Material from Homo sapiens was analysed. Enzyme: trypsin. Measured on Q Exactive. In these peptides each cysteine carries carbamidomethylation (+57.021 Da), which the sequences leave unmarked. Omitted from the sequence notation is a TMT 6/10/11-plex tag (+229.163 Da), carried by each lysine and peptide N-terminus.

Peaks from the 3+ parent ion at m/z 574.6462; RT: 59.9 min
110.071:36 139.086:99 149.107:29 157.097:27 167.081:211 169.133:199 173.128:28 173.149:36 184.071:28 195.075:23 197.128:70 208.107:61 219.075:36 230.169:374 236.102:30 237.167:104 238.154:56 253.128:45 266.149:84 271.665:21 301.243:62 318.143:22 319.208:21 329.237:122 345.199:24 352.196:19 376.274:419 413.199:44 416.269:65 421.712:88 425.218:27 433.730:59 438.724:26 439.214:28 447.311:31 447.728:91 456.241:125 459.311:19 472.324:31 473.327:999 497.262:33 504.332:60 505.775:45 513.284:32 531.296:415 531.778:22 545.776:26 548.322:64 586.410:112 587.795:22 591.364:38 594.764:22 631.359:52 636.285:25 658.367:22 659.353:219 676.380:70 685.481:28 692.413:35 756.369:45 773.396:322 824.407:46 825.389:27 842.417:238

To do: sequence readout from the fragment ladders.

The precursor's neutral mass is 1720.917 Da, given m/z 574.6462 and charge 3+.

Take water plus a proton (19.018) as the start and read the y series from the C-terminus:
y1 376.274: +357.256 = K(+229.16)
y2 473.327: +97.053 = P
y3 586.410: +113.083 = L/I
y4 685.481: +99.071 = V
What is left from the last y ion to MH+: 1036.44 = an unread stretch

Reading the b ions from the N-terminus, with a proton (1.007) as the start:
b1 329.237: +328.230 = V with the terminal +229.16
b2 416.269: +87.032 = S
b3 531.296: +115.027 = D
b4 659.353: +128.057 = Q
b5 773.396: +114.043 = N

Between the cleavages of b 773.396 and y 685.481, by the precursor mass: 264.05 = an unread stretch

Sequence with mass gaps: VSDQN[264.05 Da]VLPK. Each L may be isoleucine.

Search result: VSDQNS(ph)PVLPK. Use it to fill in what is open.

264.05 = S(ph)P (calculated 264.051)
Peptide mass: 1720.917 Da (calculated).

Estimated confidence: 99%
Annotated peaks: [(473.327, "y(2)"), (376.274, "y(1)"), (531.296, "b(3)"), (230.169, "whole tag"), (773.396, "b(5)"), (842.417, "b(6)-H3PO4"), (659.353, "b(4)"), (169.133, "int PV-CO"), (329.237, "b(1)"), (586.410, "y(3)"), (237.167, "y(2)(2+)"), (197.128, "int PV"), (416.269, "b(2)"), (301.243, "a(1)"), (631.359, "a(4)"), (756.369, "b(5)-NH3"), (513.284, "b(3)-H2O"), (685.481, "y(4)")]